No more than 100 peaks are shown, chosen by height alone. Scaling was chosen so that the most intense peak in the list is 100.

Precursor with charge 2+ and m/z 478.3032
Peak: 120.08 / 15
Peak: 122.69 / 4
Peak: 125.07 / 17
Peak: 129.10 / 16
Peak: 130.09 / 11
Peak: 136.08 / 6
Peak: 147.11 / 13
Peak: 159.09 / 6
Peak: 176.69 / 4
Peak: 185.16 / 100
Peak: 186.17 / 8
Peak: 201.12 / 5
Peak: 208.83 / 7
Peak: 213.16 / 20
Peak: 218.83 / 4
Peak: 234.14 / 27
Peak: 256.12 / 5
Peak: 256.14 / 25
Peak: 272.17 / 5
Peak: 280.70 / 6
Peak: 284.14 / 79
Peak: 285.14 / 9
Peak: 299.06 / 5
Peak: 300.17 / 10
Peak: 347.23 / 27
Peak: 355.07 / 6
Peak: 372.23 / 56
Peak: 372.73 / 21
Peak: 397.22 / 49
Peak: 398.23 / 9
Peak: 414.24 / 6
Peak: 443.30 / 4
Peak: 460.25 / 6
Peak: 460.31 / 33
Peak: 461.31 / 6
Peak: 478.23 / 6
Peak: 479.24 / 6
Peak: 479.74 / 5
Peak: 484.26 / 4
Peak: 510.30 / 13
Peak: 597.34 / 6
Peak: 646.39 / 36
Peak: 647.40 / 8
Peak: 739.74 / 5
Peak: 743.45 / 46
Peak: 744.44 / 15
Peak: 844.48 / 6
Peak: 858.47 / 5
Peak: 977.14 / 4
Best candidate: LVPWILSK
Probability: 99%
Chemical formula: C48H78N10O10; Calculated monoisotopic mass: 954.5902 Da; Precursor error: +1.7 ppm; Intensity explained: 80%; Bonds covered: 6 of 7; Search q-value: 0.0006
Interpreted peaks: a2 (185.16), int. PW (284.14), y6^2+ (372.23), int. PWI (397.22), y6 (743.45), y5 (646.39), y4 (460.31), y2 (234.14), y3 (347.23), int. PW-CO (256.14), y6^2+ iso1 (372.73), b2 (213.16), y1-H2O (129.10), int. PWIL (510.30), y1 (147.11), y1-NH3 (130.09), int. WI (300.17), int. PWI iso1 (398.23), int. PW iso1 (285.14), y5 iso1 (647.40), a2 iso1 (186.17), imm. W (159.09), int. PWILS (597.34), int. LS (201.12), int. WI-CO (272.17)

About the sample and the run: The digestion used trypsin. The spectra come from Q Exactive, and fragmentation was by HCD.